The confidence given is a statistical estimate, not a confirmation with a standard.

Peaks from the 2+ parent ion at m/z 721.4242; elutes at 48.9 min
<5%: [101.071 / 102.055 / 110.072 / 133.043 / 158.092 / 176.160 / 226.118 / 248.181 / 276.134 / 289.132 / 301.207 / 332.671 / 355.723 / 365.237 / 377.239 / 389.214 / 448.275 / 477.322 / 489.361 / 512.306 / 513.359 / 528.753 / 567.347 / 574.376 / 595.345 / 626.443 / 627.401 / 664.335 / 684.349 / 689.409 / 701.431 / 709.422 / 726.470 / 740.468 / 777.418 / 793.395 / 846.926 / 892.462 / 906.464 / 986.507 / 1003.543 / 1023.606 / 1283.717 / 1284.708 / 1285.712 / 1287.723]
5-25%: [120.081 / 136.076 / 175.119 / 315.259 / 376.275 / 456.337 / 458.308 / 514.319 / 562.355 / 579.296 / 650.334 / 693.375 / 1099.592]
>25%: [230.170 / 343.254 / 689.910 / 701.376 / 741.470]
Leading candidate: (tmt)-IIGIDPGAGLMR
ID confidence: 99%
Lower-ranked matches: none
Modifications: a TMT 6/10/11-plex tag on the N-terminus
Formula: C61[13C]4H113N16[15N]O17S
Monoisotopic mass: 1440.8326 Da
Precursor error: +0.9 ppm
Intensity explained: 55%
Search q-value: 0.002
Order taken from the database: P6-G9, L10-M11
Peak assignments: y1-NH3 158.092, y1 175.119, int PGA 226.118, intact tag 230.170, y2-NH3 289.132, a1 315.259, b1 343.254, b2 456.337, b3 513.359, b4 626.443, y7-NH3 684.349, y7 701.376, b5 741.470, y10 986.507, b9 1023.606, y11 1099.592
Probable second peptide in the scan: (tmt)-VMGM(ox)LESC(cam)SSQFWK(tmt) (3+), giving y1 376.275, y2 562.355, b4 664.335, y3 709.422, b5 777.418, b6 906.464

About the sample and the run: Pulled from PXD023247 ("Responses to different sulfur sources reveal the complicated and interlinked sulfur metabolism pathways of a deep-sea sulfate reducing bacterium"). organism=Oceanidesulfovibrio marinus. The sample: run type: fraction series; strain: CS1; material: cells. Proteins were cut into peptides with trypsin. The spectra come from Q Exactive Plus, and fragmentation was by HCD.